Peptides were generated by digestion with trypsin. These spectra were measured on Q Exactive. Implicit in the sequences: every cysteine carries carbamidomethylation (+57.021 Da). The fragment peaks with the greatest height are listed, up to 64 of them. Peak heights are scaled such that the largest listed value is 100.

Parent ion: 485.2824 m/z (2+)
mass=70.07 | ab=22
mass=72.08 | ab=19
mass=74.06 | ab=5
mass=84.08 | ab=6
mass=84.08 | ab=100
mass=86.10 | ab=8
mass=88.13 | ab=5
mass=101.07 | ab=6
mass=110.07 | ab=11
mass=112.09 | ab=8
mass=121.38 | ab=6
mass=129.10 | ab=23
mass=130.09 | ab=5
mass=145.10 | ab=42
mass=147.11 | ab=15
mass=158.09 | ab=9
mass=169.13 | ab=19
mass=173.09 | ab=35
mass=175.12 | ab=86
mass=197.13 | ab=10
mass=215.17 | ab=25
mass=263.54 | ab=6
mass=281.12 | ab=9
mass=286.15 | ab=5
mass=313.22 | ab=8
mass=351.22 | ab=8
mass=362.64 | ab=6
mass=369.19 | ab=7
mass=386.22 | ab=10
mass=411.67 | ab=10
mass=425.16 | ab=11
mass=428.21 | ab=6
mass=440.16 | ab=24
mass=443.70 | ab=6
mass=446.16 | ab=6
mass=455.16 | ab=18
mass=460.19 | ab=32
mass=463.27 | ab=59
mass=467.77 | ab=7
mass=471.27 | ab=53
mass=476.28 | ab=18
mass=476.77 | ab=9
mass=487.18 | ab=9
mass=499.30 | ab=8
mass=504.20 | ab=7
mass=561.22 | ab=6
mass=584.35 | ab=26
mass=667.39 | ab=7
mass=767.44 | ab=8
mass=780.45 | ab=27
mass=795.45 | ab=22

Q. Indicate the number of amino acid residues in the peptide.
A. The peptide is 9 residues long.

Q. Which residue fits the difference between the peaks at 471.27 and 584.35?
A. The gap amounts to 113.08; the matching residue is leucine or isoleucine (L/I) at residue mass 113.08.

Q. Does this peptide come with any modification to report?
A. Negative.

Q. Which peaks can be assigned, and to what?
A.
mz,ion
175.12,y1 +R
471.27,y4 +PAQ
584.35,y5 +I
173.09,b2 +TA
386.22,b4 +GR
499.30,b5 +I
667.39,b7 +PA
795.45,b8 +Q
158.09,y1-NH3
286.15,y2-NH3
780.45,y7-NH3
369.19,b4-NH3
74.06,a1
145.10,a2
476.28,precursor-H2O^2
476.77,precursor-NH3^2
70.07,immonium P
86.10,immonium L/I
101.07,immonium Q
112.09,immonium R-NH3

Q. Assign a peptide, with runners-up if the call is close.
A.
1. TAGRIPAQR [99%]

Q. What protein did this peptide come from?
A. Cyclic dehypoxanthine futalosine synthase (mqnC, Q0RRX5), residues 345 to 353.